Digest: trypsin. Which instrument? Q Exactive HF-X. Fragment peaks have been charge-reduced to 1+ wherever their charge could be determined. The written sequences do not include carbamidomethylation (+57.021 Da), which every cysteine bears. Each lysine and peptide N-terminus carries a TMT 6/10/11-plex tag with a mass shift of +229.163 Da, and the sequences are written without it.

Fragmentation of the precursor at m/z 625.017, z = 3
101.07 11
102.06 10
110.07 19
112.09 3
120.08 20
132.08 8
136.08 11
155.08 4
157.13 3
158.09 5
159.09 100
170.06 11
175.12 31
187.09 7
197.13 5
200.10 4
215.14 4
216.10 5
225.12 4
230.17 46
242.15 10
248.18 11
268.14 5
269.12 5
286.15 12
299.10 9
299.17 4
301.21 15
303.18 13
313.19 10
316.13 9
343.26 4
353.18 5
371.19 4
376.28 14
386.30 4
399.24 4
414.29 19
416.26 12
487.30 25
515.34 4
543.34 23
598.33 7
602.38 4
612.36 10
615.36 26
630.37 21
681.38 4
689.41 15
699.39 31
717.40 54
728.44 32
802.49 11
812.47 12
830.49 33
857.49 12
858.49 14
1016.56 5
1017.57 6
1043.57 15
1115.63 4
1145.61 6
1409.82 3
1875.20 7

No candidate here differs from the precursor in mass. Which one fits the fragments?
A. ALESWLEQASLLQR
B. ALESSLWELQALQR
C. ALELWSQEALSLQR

B, sequence ALESSLWELQALQR. Tally of matched b and y ions: 7 for A, 16 for B and 6 for C.

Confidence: confident
Annotation: 101.07 -> Imm-Q, 102.06 -> Imm-E, 112.09 -> Imm-R-NH3, 158.09 -> y1-NH3, 159.09 -> Imm-W, 175.12 -> y1, 200.10 -> int QA, 230.17 -> whole tag, 242.15 -> int LQ, 286.15 -> y2-NH3, 301.21 -> b1, 303.18 -> y2, 313.19 -> int LQA, 316.13 -> int WE, 353.18 -> int ELQ-H2O, 371.19 -> int ELQ, 386.30 -> a2, 399.24 -> y3-NH3, 414.29 -> b2, 416.26 -> y3, 487.30 -> y4, 515.34 -> a3, 543.34 -> b3, 598.33 -> y5-NH3, 602.38 -> a4, 612.36 -> b4-H2O, 615.36 -> y5, 630.37 -> b4, 689.41 -> a5, 699.39 -> b5-H2O, 717.40 -> b5, 728.44 -> y6, 802.49 -> a6, 812.47 -> b6-H2O, 830.49 -> b6, 857.49 -> y7, 1016.56 -> b7, 1017.57 -> b7+i, 1043.57 -> y8, 1145.61 -> b8